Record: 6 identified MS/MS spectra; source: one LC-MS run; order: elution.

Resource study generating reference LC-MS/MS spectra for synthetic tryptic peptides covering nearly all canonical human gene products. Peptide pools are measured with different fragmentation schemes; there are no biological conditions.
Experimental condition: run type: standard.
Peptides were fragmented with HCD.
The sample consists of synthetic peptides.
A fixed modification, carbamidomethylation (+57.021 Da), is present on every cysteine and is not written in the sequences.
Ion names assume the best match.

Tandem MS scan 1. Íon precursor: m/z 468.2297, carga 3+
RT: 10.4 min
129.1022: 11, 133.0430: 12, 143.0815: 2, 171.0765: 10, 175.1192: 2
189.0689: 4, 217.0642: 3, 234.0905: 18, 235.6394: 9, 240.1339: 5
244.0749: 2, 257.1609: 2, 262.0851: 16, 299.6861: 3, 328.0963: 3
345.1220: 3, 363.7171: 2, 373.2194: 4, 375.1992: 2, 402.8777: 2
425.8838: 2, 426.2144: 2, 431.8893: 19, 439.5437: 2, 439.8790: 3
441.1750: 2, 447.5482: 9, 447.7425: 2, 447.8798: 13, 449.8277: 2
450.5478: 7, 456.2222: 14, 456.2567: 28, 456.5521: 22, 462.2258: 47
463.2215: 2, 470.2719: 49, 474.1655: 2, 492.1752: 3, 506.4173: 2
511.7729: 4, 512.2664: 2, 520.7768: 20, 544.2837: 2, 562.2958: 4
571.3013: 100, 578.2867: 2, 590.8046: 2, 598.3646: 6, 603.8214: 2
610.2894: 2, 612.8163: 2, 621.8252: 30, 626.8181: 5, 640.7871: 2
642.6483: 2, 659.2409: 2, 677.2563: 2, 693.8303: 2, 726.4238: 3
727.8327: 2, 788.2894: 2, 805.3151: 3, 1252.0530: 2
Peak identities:
| m/z | ion |
|---|---|
| 133.04 | a1 |
| 175.12 | y1 |
| 234.09 | a2 |
| 235.64 | y4++ |
| 244.07 | b2-H2O |
| 257.16 | int QK |
| 262.09 | b2 |
| 299.69 | y5++ |
| 345.12 | b3-H2O |
| 363.72 | y6++ |
| 373.22 | y3 |
| 447.74 | y8-NH3++ |
| 456.26 | y8++ |
| 462.23 | precursor-H2O+++ |
| 470.27 | y4 |
| 474.17 | b4-H2O |
| 492.18 | b4 |
| 511.77 | y9-H2O++ |
| 512.27 | y9-NH3++ |
| 520.78 | y9++ |
| 562.30 | y10-H2O++ |
| 571.30 | y10++ |
| 598.36 | y5 |
| 612.82 | y11-H2O++ |
| 621.83 | y11++ |
| 659.24 | b6-H2O |
| 677.26 | b6 |
| 726.42 | y6 |
| 788.29 | b7-NH3 |
| 805.32 | b7 |
ID: CTTEGQQKPPTR
Estimated probability: 99%
Not ruled out: n/a
Elemental formula: C56H95N19O21S
Calculated monoisotopic mass: 1401.6671 Da
Error: +0.1 ppm
Share of listed intensity explained: 70%

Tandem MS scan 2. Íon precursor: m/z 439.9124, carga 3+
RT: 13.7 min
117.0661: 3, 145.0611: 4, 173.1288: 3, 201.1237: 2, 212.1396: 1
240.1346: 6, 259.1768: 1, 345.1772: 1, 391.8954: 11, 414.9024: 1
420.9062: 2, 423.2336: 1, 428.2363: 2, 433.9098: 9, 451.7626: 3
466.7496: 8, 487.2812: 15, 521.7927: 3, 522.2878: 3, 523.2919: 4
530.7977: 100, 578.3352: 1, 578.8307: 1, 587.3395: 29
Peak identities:
| m/z | ion |
|---|---|
| 117.07 | a2 |
| 145.06 | b2 |
| 173.13 | int SI-CO |
| 201.12 | int SI |
| 240.13 | b3-H2O |
| 259.18 | y4++ |
| 345.18 | b4 |
| 391.90 | y10+++ |
| 420.91 | y11+++ |
| 433.91 | precursor-H2O+++ |
| 451.76 | y7++ |
| 487.28 | y8++ |
| 521.79 | y9-H2O++ |
| 522.29 | y9-NH3++ |
| 530.80 | y9++ |
| 578.34 | y10-H2O++ |
| 578.83 | y10-NH3++ |
| 587.34 | y10++ |
ID: GSISANRDTLRK
Estimated probability: 90%
Not ruled out: n/a
Elemental formula: C53H96N20O19
Calculated monoisotopic mass: 1316.7161 Da
Error: -0.5 ppm
Share of listed intensity explained: 92%

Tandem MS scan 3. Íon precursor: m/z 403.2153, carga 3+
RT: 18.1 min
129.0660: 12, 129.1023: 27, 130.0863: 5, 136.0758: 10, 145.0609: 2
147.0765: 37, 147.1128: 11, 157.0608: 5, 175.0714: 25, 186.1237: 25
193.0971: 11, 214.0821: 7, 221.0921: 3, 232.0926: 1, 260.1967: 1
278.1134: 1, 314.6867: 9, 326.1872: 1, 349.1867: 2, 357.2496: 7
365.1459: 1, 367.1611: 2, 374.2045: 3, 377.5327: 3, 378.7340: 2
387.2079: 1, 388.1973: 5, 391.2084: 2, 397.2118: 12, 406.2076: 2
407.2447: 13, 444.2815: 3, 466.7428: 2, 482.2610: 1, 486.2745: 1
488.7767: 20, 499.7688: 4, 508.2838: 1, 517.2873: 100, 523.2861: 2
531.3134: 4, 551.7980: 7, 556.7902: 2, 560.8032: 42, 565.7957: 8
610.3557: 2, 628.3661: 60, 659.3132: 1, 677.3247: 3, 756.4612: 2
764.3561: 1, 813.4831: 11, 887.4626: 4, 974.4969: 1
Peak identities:
| m/z | ion |
|---|---|
| 129.10 | y1-H2O |
| 130.09 | y1-NH3 |
| 136.08 | Imm-Y |
| 145.06 | int SG |
| 147.08 | a2 |
| 147.11 | y1 |
| 157.06 | b2-H2O |
| 175.07 | b2 |
| 186.12 | int GK |
| 193.10 | int GY-CO |
| 214.08 | b3-H2O |
| 221.09 | int GY |
| 232.09 | b3 |
| 260.20 | y2 |
| 278.11 | int GYG |
| 314.69 | y6++ |
| 326.19 | y9+++ |
| 349.19 | int YGK |
| 357.25 | y3 |
| 365.15 | int SGYG |
| 374.20 | y11+++ |
| 378.73 | y7++ |
| 397.21 | precursor-H2O+++ |
| 406.21 | int GYGK |
| 407.24 | y8++ |
| 444.28 | y4 |
| 482.26 | int PSSPL |
| 488.78 | y9++ |
| 508.28 | y10-H2O++ |
| 517.29 | y10++ |
| 531.31 | y5 |
| 551.80 | y11-H2O++ |
| 560.80 | y11++ |
| 610.36 | y6-H2O |
| 628.37 | y6 |
| 659.31 | b7-H2O |
| 677.32 | b7 |
| 756.46 | y7 |
| 764.36 | b8 |
| 813.48 | y8 |
ID: SSGYGKPSSPLK
Estimated probability: 99%
Not ruled out: n/a
Elemental formula: C53H86N14O18
Calculated monoisotopic mass: 1206.6245 Da
Error: -0.3 ppm
Share of listed intensity explained: 91%

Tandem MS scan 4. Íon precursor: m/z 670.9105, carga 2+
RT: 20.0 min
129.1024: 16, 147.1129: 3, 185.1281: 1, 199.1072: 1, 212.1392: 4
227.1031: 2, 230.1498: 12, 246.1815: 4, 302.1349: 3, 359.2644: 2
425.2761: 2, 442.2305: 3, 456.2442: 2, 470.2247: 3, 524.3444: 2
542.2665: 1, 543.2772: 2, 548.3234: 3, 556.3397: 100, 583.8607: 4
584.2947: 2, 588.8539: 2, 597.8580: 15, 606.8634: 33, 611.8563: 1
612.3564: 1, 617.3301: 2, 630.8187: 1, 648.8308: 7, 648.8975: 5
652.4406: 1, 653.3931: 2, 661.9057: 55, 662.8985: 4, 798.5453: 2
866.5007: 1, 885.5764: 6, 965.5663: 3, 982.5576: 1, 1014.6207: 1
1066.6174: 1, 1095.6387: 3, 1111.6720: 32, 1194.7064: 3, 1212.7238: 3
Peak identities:
| m/z | ion |
|---|---|
| 129.10 | y1-H2O |
| 147.11 | y1 |
| 199.11 | int TP |
| 212.14 | b2-H2O |
| 227.10 | int PE |
| 230.15 | b2 |
| 246.18 | y2 |
| 359.26 | y3 |
| 425.28 | int PTIL |
| 442.23 | int PESK |
| 456.24 | b4 |
| 524.34 | int PTILV |
| 543.28 | b5 |
| 548.32 | b10++ |
| 556.34 | y10++ |
| 588.85 | b11-H2O++ |
| 597.86 | b11++ |
| 606.86 | y11++ |
| 652.44 | y6-H2O |
| 661.91 | precursor-H2O++ |
| 798.55 | y7 |
| 885.58 | y8 |
| 982.56 | b9 |
| 1014.62 | y9 |
| 1095.64 | b10 |
| 1111.67 | y10 |
| 1194.71 | b11 |
| 1212.72 | y11 |
ID: KTPESKPTILVK
Estimated probability: 99%
Not ruled out: n/a
Elemental formula: C61H109N15O18
Calculated monoisotopic mass: 1339.8075 Da
Error: -0.8 ppm
Share of listed intensity explained: 88%

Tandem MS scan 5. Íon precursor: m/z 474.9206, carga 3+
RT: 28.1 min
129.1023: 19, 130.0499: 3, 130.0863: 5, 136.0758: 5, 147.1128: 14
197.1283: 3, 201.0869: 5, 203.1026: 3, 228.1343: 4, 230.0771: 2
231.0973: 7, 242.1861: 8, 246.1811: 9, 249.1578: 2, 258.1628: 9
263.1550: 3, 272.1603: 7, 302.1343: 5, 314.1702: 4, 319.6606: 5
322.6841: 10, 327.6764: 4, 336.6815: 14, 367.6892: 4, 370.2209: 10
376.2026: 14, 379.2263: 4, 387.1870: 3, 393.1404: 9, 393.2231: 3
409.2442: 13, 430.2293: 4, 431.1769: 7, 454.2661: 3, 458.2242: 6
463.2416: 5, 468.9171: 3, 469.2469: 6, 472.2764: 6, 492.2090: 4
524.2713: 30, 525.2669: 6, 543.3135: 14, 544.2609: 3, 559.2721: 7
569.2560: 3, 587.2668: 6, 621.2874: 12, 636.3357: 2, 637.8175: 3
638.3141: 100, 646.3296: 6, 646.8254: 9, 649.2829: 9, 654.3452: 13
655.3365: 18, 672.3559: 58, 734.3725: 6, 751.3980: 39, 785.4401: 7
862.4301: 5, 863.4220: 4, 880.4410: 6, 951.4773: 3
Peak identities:
| m/z | ion |
|---|---|
| 129.10 | y1-H2O |
| 130.09 | y1-NH3 |
| 136.08 | Imm-Y |
| 147.11 | y1 |
| 201.09 | int EA |
| 203.10 | int TE-CO |
| 228.13 | int LN |
| 230.08 | int ND |
| 231.10 | int TE |
| 242.19 | b2 |
| 246.18 | y2 |
| 263.16 | b5-H2O++ |
| 272.16 | b5++ |
| 302.13 | int TEA |
| 314.17 | int AEL |
| 319.66 | y5++ |
| 327.68 | b6-H2O++ |
| 336.68 | b6++ |
| 367.69 | y6-NH3++ |
| 376.20 | y6++ |
| 393.14 | int NDY |
| 393.22 | b7++ |
| 409.24 | y3 |
| 430.23 | int KTEA |
| 431.18 | int TEAE |
| 454.27 | b4-H2O |
| 468.92 | precursor-H2O+++ |
| 469.25 | precursor-NH3+++ |
| 472.28 | b4 |
| 492.21 | int NDYV |
| 524.27 | y4 |
| 543.31 | b5 |
| 621.29 | y5-NH3 |
| 638.31 | y5 |
| 646.33 | y11-H2O++ |
| 646.83 | y11-NH3++ |
| 654.35 | b6-H2O |
| 655.34 | y11++ |
| 672.36 | b6 |
| 734.37 | y6-NH3 |
| 751.40 | y6 |
| 785.44 | b7 |
| 862.43 | y7-H2O |
| 863.42 | y7-NH3 |
| 880.44 | y7 |
| 951.48 | y8 |
ID: LKTEAELNDYVK
Estimated probability: 99%
Not ruled out: n/a
Elemental formula: C63H103N15O22
Calculated monoisotopic mass: 1421.7402 Da
Error: -0.2 ppm
Share of listed intensity explained: 85%

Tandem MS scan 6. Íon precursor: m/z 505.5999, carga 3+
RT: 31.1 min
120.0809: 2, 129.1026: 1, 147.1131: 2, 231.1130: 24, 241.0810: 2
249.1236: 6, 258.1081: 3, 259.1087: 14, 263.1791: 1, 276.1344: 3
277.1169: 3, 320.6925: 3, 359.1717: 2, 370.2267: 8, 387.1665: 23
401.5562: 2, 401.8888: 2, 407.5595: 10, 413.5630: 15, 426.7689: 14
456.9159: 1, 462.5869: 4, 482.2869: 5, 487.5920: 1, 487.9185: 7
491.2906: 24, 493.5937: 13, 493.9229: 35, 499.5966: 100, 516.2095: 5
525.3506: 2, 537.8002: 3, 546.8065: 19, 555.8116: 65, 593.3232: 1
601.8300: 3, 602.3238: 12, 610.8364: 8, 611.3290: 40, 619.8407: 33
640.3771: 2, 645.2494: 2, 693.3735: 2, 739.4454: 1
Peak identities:
| m/z | ion |
|---|---|
| 120.08 | Imm-F |
| 129.10 | y1-H2O |
| 147.11 | y1 |
| 249.12 | a2 |
| 258.11 | int QE |
| 259.11 | b2-H2O |
| 263.18 | y4++ |
| 276.13 | int FQ |
| 277.12 | b2 |
| 320.69 | y5++ |
| 370.23 | y6++ |
| 387.17 | b3-H2O |
| 413.56 | y10+++ |
| 426.77 | y7++ |
| 462.59 | y11+++ |
| 482.29 | y8-H2O++ |
| 491.29 | y8++ |
| 499.60 | precursor-H2O+++ |
| 516.21 | b4-H2O |
| 525.35 | y4 |
| 546.81 | y9-H2O++ |
| 555.81 | y9++ |
| 610.84 | y10-H2O++ |
| 611.33 | y10-NH3++ |
| 619.84 | y10++ |
| 640.38 | y5 |
| 645.25 | b5-H2O |
| 693.37 | y11++ |
| 739.45 | y6 |
ID: EFQEELVDHLKK
Estimated probability: 99%
Not ruled out: n/a
Elemental formula: C68H107N17O22
Calculated monoisotopic mass: 1513.7777 Da
Error: +0.1 ppm
Share of listed intensity explained: 78%